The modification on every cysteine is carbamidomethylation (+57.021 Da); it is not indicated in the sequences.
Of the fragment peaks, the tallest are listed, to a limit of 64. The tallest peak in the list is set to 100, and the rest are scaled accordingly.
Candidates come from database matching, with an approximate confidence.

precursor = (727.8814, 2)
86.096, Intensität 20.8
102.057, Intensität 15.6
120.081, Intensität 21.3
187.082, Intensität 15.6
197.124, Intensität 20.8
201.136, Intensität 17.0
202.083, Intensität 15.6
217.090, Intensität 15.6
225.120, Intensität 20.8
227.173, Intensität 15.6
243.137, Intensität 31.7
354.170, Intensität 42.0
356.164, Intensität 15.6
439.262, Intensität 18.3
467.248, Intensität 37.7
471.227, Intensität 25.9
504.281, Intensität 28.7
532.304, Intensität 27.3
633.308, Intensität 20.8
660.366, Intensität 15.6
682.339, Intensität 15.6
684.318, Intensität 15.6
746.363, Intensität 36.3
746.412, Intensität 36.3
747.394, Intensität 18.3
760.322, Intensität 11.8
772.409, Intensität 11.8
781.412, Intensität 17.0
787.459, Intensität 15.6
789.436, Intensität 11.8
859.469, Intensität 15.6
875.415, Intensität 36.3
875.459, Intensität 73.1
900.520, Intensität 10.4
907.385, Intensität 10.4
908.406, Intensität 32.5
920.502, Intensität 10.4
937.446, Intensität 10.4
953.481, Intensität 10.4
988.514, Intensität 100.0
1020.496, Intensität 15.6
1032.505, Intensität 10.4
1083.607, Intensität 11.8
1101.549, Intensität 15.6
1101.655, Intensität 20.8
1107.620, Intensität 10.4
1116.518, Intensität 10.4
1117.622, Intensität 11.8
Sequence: (-17.03)-QIEILELEDLEK
Assignment confidence: 90%
Modifications: cyclisation to pyroglutamate on the N-terminus
Molecular formula: C65H107N13O24
Calculated monoisotopic mass: 1453.7552 Da
Error: -4.8 ppm
Source protein: Nuclear pore complex protein Nup160 (NUP160, Q12769)
Location: 1174-1185
Species: Homo sapiens
Order not fixed by the main ion series: Q1-I2, L5-L7, E8-K12
Identified fragments: immonium L/I at 86.096, b2 at 225.120, b3 at 354.170, b4 at 467.248, y5 at 633.308, y8 at 988.514

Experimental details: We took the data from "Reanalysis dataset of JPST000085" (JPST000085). Species sampled: Homo sapiens. Experimental condition: strain: 585A1 induced pluripotent stem cell line; material: cells. The peptides result from digestion with trypsin. Measurements were performed with TripleTOF 5600 as the instrument.